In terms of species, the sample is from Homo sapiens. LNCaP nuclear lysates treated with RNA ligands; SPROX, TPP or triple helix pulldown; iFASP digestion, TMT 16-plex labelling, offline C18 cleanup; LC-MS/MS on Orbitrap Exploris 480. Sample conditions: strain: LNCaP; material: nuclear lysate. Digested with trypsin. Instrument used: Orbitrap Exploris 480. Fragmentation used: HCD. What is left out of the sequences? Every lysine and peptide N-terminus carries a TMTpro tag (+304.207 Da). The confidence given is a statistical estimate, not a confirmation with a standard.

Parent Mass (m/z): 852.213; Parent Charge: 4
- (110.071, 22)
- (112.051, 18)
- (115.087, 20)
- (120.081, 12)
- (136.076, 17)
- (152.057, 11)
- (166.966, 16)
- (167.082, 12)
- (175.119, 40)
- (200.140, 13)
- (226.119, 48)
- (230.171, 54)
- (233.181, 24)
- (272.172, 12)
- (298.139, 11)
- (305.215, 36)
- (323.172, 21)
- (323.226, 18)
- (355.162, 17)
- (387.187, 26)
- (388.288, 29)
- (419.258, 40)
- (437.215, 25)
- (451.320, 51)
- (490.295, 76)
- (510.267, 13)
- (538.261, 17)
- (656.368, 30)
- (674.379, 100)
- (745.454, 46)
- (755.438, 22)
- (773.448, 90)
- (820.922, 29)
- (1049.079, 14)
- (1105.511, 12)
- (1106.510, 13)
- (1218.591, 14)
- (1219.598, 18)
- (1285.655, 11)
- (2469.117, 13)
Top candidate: NAPSVPPQNTPQEAQQVDMWKK
Probability: 0.60
Assigned peaks:
| m/z | ion |
|---|---|
| 451.320 | y1 |
| 419.258 | b1 |
| 490.295 | b2 |
| 674.379 | b4 |
| 773.448 | b5 |
| 656.368 | b4-H2O |
| 755.438 | b5-H2O |
| 745.454 | a5 |
| 323.172 | internal PPQ |
| 355.162 | internal PQE |
| 437.215 | internal PPQN |
| 538.261 | internal PPQNT |
| 305.215 | cleaved tag |